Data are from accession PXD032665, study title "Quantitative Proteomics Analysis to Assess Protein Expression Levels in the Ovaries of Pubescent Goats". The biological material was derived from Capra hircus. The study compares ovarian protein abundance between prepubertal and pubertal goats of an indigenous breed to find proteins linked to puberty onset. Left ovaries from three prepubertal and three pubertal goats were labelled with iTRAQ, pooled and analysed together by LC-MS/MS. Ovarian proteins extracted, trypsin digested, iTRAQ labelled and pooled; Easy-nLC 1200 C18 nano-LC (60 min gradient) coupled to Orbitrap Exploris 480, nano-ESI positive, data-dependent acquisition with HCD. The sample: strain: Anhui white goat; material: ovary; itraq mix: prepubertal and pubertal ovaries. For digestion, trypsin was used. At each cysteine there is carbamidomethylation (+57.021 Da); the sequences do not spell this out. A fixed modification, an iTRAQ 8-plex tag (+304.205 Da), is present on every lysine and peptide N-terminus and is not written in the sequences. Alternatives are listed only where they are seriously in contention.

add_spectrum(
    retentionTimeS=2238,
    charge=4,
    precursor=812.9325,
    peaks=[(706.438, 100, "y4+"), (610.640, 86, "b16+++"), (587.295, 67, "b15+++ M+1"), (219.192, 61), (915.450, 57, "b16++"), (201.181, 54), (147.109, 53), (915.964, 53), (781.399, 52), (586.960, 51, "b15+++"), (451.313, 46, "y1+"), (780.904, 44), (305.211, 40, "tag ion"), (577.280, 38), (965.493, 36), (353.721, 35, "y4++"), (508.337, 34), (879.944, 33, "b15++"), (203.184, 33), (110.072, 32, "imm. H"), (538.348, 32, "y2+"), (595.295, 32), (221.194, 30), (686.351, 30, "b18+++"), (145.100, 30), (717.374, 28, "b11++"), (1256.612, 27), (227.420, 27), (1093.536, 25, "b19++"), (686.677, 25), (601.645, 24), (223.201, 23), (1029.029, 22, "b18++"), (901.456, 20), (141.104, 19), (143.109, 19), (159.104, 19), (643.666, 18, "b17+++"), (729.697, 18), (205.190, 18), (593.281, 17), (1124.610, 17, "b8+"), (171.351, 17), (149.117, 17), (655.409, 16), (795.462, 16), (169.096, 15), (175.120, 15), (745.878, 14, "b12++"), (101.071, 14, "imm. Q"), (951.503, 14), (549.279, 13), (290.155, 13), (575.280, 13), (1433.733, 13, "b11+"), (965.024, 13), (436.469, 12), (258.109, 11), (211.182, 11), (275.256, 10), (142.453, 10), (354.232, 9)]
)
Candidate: GRPAPGFHHGDGPGNAVQEIMIPASK (fairly high, 90%)
Elemental formula: C129[13C]14H226N42[15N]2O40S; Mass error: -3.8 ppm; Explained intensity: 43%; Cleavages seen: 11 of 25; Observed mass: 3247.701 Da